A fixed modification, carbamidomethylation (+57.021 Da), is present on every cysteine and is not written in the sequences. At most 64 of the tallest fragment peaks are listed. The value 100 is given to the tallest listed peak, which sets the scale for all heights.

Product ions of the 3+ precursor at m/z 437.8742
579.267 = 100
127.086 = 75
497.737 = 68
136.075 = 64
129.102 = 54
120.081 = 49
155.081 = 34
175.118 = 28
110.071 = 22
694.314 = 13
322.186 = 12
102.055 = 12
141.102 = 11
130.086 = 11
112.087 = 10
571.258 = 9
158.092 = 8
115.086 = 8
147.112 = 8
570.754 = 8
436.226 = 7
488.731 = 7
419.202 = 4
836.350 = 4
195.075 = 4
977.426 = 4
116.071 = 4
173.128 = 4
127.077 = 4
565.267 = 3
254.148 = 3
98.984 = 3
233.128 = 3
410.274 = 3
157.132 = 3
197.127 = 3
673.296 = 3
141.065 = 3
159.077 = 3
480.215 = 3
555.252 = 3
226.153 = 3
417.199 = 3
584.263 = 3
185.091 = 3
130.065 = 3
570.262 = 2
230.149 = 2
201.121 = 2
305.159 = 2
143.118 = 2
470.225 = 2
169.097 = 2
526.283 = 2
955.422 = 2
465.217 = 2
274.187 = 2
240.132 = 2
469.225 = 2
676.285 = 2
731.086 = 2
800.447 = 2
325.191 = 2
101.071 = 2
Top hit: GPYGSREENFR, probability 0.99
Mods: none; Formula: C56H82N18O19; Calculated monoisotopic mass: 1310.6004 Da; Precursor mass error: +0.3 ppm; Backbone bonds with an ion: 8 of 10; Protein: Protein fucoxanthin chlorophyll a/c protein (Lhcf17, B7GC99); Location: 58-68; Taxon: Phaeodactylum tricornutum; Precursor neutral mass: 1310.601 Da
Matched peaks:
579.267 = 100 = y9 2+
127.086 = 75 = a2
497.737 = 68 = y8 2+
136.075 = 64 = Imm-Y
129.102 = 54 = ?
120.081 = 49 = Imm-F
155.081 = 34 = b2
175.118 = 28 = y1
110.071 = 22 = ?
694.314 = 13 = y5
322.186 = 12 = y2
102.055 = 12 = Imm-E
141.102 = 11 = ?
130.086 = 11 = ?
112.087 = 10 = Imm-R-NH3
571.258 = 9 = y9-NH3 2+ 13C
158.092 = 8 = y1-NH3
115.086 = 8 = ?
147.112 = 8 = ?
570.754 = 8 = y9-NH3 2+
436.226 = 7 = y3
488.731 = 7 = y8-H2O 2+
419.202 = 4 = y3-NH3
836.350 = 4 = ?
195.075 = 4 = ?
977.426 = 4 = y8-NH3
116.071 = 4 = ?
173.128 = 4 = ?
127.077 = 4 = ?
565.267 = 3 = y4
254.148 = 3 = ?
98.984 = 3 = ?
233.128 = 3 = ?
410.274 = 3 = ?
157.132 = 3 = ?
197.127 = 3 = ?
673.296 = 3 = ?
141.065 = 3 = ?
159.077 = 3 = ?
480.215 = 3 = ?
555.252 = 3 = ?
226.153 = 3 = ?
417.199 = 3 = y6-NH3 2+
584.263 = 3 = ?
185.091 = 3 = ?
130.065 = 3 = ?
570.262 = 2 = y9-H2O 2+
230.149 = 2 = ?
201.121 = 2 = ?
305.159 = 2 = y2-NH3
143.118 = 2 = ?
470.225 = 2 = ?
169.097 = 2 = ?
526.283 = 2 = ?
955.422 = 2 = ?
465.217 = 2 = ?
274.187 = 2 = ?
240.132 = 2 = ?
469.225 = 2 = y7 2+
676.285 = 2 = ?
731.086 = 2 = ?
800.447 = 2 = ?
325.191 = 2 = ?
101.071 = 2 = ?

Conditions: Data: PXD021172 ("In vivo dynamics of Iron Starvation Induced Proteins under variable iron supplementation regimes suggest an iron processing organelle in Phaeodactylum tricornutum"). The sample material stems from Phaeodactylum tricornutum. The sample: material: cells. The peptides result from digestion with trypsin. What were the spectra measured on? Q Exactive Plus.